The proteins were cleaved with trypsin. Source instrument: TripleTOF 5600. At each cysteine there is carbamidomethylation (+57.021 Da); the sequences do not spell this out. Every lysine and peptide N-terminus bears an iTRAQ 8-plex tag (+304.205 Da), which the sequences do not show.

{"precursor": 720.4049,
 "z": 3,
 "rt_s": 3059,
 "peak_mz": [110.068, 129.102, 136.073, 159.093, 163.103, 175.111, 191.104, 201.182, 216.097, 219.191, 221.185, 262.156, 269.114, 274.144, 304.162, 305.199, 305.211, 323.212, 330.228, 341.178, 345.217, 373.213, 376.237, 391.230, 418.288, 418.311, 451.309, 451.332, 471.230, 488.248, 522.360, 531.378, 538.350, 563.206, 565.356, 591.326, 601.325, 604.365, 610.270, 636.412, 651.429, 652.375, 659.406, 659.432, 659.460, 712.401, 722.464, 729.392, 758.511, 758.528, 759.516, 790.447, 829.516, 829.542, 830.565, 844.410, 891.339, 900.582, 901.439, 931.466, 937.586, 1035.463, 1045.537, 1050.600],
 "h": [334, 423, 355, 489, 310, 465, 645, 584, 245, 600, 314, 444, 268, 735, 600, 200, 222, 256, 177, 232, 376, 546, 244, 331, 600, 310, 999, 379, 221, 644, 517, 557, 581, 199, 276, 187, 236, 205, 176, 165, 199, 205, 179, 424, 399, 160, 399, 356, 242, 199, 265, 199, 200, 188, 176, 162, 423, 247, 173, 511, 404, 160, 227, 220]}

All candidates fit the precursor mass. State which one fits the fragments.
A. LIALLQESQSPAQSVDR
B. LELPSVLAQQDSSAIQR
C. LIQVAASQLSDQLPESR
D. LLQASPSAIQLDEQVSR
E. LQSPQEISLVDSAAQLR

C: LIQVAASQLSDQLPESR. The number of matched b and y ions is 1 for A, 0 for B, 11 for C, 3 for D and 0 for E.

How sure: 99%
Assigned peaks: 262.156 = y(2)+ | 305.211 = intact tag | 488.248 = y(4)+ | 531.378 = b(2)+ | 601.325 = y(5)+ | 659.432 = b(3)+ | 729.392 = y(6)+ | 758.511 = b(4)+ | 829.542 = b(5)+ | 844.410 = y(7)+ | 900.582 = b(6)+ | 931.466 = y(8)+